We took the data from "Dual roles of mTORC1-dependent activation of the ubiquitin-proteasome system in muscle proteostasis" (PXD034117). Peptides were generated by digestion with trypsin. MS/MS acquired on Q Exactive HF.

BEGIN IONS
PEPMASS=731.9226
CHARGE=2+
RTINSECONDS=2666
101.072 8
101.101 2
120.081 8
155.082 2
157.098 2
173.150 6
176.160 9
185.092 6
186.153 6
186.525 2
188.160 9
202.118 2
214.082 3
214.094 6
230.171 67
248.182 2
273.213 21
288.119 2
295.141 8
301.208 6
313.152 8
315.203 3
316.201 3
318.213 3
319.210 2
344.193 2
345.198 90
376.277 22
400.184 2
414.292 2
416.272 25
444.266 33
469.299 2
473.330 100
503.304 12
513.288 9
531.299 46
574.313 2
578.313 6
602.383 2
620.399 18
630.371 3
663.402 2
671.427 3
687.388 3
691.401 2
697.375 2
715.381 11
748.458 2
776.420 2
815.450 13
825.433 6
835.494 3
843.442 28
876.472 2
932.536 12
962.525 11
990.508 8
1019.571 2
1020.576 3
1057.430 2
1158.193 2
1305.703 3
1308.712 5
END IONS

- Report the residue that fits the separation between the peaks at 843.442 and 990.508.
  The spacing comes out at 147.066. That corresponds to phenylalanine (F), residue mass 147.068.

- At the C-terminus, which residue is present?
  Lysine [K].

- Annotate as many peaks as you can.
  376.277 [y1 +K(+229.16)], 473.330 [y2 +P], 620.399 [y3 +F], 748.458 [y4 +Q], 835.494 [y5 +S], 932.536 [y6 +P], 1019.571 [y7 +S], 345.198 [b1 +(+229.16)-D], 444.266 [b2 +V], 531.299 [b3 +S], 715.381 [b5 +PS], 843.442 [b6 +Q], 990.508 [b7 +F], 602.383 [y3-H2O], 513.288 [b3-H2O], 697.375 [b5-H2O], 825.433 [b6-H2O], 416.272 [a2], 503.304 [a3], 687.388 [a5], 815.450 [a6], 157.098 [internal SP-CO], 185.092 [internal SP], 295.141 [internal PSQ-H2O], 313.152 [internal PSQ], 400.184 [internal SPSQ], 101.072 [imm(Q)], 120.081 [imm(F)], 230.171 [cleaved tag]

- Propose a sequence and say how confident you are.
  (+229.16)-DVSPSQFPK(+229.16)
Match confidence: high
Not ruled out: none

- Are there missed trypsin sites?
  The peptide contains none.

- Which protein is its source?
  Nascent polypeptide-associated complex subunit alpha, muscle-specific form (Naca, P70670), residues 927 to 935.

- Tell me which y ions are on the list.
  y1, y2, y3, y4, y5, y6 and y7.